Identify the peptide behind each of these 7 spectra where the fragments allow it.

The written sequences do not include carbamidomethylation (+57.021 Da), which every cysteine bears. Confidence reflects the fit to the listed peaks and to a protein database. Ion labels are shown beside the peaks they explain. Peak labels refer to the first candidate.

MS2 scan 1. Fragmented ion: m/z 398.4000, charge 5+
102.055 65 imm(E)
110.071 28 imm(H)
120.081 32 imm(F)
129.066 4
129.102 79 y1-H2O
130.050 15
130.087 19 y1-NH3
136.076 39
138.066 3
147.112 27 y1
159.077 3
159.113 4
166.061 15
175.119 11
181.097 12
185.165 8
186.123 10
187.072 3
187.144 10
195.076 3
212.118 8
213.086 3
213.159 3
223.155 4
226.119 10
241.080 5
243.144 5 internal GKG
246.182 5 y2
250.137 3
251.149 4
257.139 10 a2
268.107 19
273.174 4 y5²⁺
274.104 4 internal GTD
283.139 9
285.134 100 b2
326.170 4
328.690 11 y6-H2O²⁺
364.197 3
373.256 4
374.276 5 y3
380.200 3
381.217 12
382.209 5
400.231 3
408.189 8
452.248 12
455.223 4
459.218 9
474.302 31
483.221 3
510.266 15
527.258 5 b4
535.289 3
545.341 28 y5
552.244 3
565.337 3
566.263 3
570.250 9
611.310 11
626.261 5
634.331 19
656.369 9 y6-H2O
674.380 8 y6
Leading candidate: FHIEEEGKGTDAEGNKVK (strong, 90%)
Molecular formula: C85H134N24O31
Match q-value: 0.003

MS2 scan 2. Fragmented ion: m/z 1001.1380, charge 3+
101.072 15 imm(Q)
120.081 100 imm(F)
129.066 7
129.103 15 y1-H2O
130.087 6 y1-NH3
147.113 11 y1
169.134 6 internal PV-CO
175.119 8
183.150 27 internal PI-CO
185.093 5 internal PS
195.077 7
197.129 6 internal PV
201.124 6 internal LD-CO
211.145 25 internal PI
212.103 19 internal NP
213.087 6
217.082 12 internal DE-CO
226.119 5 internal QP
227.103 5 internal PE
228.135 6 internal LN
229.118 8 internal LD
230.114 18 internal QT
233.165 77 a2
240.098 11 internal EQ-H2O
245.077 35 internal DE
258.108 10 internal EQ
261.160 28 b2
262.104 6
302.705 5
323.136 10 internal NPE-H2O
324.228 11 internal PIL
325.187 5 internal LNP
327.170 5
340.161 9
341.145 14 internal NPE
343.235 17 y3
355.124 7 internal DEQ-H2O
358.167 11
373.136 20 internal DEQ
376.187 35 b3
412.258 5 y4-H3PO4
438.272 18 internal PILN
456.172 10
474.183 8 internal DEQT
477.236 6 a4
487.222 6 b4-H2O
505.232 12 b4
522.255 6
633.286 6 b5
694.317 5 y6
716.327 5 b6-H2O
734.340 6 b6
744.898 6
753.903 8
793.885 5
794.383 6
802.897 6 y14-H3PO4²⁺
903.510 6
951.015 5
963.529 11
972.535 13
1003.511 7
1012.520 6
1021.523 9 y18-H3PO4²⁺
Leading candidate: FLDEQTQPILNPETEKTS(ph)RPSS(ph)PVK (very weak, 35%) / FLDEQTQPILNPETEKT(ph)SRPSS(ph)PVK (very weak, 30%) / FLDEQTQPILNPET(ph)EKTSRPSS(ph)PVK (very weak, 10%) / FLDEQTQPILNPETEKTSRPS(ph)S(ph)PVK (very weak, 5%)

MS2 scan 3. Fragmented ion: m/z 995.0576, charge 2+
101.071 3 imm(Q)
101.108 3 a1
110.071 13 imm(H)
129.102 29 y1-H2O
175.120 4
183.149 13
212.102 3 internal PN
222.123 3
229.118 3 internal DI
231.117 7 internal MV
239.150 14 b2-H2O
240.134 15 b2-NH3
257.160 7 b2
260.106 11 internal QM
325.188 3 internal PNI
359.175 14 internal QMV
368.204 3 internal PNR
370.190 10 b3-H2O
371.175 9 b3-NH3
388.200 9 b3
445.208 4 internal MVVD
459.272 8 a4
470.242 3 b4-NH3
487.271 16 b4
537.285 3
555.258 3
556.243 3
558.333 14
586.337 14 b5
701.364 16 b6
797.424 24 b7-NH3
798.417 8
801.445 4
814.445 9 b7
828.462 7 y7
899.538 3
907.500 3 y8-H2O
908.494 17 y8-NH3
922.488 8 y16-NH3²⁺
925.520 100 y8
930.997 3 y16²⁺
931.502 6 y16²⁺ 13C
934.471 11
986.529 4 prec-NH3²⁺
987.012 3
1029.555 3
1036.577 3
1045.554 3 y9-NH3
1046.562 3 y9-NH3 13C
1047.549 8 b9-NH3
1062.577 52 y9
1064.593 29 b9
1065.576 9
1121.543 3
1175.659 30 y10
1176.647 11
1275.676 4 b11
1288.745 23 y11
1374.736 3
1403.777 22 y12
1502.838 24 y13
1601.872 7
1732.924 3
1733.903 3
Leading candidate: KQMVVDILHPNRPNISK (very strong, 99%)
Molecular formula: C87H149N27O24S
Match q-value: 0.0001

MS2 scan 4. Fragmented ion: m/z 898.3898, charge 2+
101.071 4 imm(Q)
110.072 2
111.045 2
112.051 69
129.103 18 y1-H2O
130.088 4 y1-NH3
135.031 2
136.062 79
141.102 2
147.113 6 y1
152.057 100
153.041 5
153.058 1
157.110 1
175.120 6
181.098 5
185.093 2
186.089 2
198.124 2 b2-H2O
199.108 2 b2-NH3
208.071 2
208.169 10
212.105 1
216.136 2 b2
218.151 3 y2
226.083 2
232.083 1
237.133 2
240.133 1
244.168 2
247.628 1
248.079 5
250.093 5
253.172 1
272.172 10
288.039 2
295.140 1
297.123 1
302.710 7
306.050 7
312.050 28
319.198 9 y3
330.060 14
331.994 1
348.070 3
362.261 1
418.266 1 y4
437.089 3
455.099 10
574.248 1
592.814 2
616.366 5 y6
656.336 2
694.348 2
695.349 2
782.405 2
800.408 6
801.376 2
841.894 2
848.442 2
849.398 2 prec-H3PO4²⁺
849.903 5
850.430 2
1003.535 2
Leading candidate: KSS(ph)TMS(ph)GVNQPTVTAK (very weak, 35%) / KSST(ph)MS(ph)GVNQPTVTAK (very weak, 25%) / KSS(ph)T(ph)MSGVNQPTVTAK (very weak, 15%)

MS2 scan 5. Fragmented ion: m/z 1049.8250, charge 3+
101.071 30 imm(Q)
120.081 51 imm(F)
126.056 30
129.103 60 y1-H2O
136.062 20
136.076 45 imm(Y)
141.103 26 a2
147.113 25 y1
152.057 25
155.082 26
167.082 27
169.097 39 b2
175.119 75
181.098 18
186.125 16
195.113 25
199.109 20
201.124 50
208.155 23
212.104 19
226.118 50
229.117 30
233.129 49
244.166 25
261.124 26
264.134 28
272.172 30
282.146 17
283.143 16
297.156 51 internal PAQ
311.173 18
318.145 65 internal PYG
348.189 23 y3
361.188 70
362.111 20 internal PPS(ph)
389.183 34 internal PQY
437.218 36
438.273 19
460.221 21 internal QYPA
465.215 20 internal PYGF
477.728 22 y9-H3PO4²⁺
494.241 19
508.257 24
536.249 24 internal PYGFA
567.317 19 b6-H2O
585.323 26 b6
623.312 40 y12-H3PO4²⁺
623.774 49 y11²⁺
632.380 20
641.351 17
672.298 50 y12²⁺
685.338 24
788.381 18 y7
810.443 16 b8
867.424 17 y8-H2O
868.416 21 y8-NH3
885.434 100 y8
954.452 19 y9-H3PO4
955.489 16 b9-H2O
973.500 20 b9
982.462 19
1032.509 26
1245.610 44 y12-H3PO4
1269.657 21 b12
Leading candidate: APTTLTPQYPAQPYGFAPPPS(ph)PPLDDSNK (strong, 90%)
Molecular formula: C141H208N33O47P
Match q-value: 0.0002

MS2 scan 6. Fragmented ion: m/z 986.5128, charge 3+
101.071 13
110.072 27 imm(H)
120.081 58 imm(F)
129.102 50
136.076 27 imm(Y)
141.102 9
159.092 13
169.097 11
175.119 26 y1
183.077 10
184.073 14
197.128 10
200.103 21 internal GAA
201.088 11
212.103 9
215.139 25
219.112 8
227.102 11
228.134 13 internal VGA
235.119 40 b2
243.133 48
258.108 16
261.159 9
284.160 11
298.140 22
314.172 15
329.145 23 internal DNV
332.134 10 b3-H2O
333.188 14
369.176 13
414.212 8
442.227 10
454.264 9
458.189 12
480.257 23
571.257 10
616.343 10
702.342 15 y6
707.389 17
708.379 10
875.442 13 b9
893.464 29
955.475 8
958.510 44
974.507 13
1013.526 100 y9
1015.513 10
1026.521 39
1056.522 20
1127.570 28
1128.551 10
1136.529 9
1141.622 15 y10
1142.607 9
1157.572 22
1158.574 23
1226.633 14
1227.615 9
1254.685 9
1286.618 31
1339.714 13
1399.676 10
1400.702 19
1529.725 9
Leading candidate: HPDNVGAALFGGFVGTYLKPLTPEETAR (strong, 90%)
Molecular formula: C135H205N35O40
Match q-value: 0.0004

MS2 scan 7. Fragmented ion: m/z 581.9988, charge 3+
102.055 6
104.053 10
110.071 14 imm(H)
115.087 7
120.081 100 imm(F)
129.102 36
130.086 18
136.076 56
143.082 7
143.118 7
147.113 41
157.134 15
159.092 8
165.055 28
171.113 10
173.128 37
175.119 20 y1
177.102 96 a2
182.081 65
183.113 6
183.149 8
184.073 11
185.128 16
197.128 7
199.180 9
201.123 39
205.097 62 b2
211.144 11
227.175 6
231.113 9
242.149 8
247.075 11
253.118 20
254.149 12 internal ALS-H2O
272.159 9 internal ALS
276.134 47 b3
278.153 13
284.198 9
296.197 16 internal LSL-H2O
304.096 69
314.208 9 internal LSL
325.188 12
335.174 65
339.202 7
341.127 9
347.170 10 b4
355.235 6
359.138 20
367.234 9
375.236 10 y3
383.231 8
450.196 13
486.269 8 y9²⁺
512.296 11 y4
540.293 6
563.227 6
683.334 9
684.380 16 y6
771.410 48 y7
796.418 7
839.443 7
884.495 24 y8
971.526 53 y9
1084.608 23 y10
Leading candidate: GFAALSLLSLSTAHSLR (very strong, 99%)
Molecular formula: C78H130N22O23
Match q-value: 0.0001

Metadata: Taxonomy: Neurospora crassa. enzyme=trypsin. Instrument = Q Exactive.